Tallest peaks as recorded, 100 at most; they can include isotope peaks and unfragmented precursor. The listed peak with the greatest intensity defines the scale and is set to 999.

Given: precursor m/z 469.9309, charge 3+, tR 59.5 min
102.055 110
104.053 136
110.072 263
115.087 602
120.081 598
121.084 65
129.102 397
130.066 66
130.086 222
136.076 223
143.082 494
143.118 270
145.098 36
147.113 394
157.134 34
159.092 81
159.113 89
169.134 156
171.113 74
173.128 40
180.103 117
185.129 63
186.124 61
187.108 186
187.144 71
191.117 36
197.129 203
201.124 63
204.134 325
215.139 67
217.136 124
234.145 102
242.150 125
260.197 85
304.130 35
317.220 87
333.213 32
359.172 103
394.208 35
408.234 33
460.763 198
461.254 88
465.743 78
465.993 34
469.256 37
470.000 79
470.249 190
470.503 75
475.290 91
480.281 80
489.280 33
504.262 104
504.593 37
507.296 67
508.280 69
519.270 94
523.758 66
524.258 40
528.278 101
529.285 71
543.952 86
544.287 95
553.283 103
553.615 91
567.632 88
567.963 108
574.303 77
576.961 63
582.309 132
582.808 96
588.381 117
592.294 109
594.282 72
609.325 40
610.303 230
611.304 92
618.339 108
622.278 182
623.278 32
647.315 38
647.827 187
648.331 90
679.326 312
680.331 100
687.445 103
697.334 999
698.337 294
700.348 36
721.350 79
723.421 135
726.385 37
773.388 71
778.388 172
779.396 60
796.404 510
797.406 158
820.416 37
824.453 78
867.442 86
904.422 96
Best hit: RAYQCVVLLQSK
Posterior probability: 90%
Other possibilities: none
PTMs: none; Elemental formula: C62H106N18O17S; Calculated mass: 1406.7704 Da; Intensity explained: 18%; Bonds covered: 7 of 11; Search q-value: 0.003; Taxon: Mus musculus; Precursor neutral mass: 1406.771 Da; Order taken from the database: R1-Q4, L9-Q10
Identified fragments: y1-H2O (129.10) | y1 (147.11) | imm. Y (136.08) | y1-NH3 (130.09) | b5 (622.28) | y10-NH3++ (582.31) | y5 (588.38) | y6 (687.45) | y2 (234.15) | y10-NH3++ isotope (582.81) | b4 (519.27) | y4 (475.29) | b6 (721.35) | a5 (594.28) | b7 (820.42) | b5 isotope (623.28)
Further peaks fit a co-eluting peptide: LM(ox)VHNWEYLGK (3+, m/z 469.24): y2 (204.13) | y3 (317.22) | y4 (480.28) | y5 (609.33) | b5 (611.30)

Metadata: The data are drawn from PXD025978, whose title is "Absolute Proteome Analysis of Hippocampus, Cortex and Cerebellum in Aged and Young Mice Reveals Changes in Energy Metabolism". Sample organism: Mus musculus. The sample: strain: C57BL/10J; extract: SDS lysate, MED FASP LysC and trypsin digest. The proteins were cleaved with trypsin. Mass spectrometer: Q Exactive HF. Fragmentation method: HCD.